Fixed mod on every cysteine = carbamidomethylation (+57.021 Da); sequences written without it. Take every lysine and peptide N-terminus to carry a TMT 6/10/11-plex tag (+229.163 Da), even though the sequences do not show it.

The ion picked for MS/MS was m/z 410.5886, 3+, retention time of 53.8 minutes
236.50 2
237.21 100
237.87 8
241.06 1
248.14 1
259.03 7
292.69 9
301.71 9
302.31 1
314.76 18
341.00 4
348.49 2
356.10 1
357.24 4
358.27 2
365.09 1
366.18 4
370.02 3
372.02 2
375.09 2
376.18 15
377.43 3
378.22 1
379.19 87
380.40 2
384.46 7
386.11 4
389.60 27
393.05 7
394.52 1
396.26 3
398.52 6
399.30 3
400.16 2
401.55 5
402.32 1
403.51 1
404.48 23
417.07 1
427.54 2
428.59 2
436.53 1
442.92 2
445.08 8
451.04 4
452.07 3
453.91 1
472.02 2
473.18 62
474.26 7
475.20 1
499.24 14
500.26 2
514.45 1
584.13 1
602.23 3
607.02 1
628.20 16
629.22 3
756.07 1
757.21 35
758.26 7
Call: GVIEEPK (98%)
Precursor error: +0.6 ppm; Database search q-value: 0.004; Taxon: Mus musculus; Order taken from the database: G1-V2
Assigned peaks: 237.21 -> y2++; 379.19 -> b5++; 473.18 -> y2; 757.21 -> b5; 404.48 -> p-H2O+++; 314.76 -> b4++; 628.20 -> b4; 376.18 -> y1; 499.24 -> b3; 301.71 -> y3++; 474.26 -> y2 M+1; 259.03 -> a1; 758.26 -> b5 M+1; 386.11 -> b2; 366.18 -> y4++; 629.22 -> b4 M+1; 602.23 -> y3; 500.26 -> b3 M+1

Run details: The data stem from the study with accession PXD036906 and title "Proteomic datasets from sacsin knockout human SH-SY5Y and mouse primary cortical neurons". Source organism: Mus musculus. Proteins were digested with trypsin. Fragmentation: CID. Expect fragment mass errors of up to 0.5 m/z.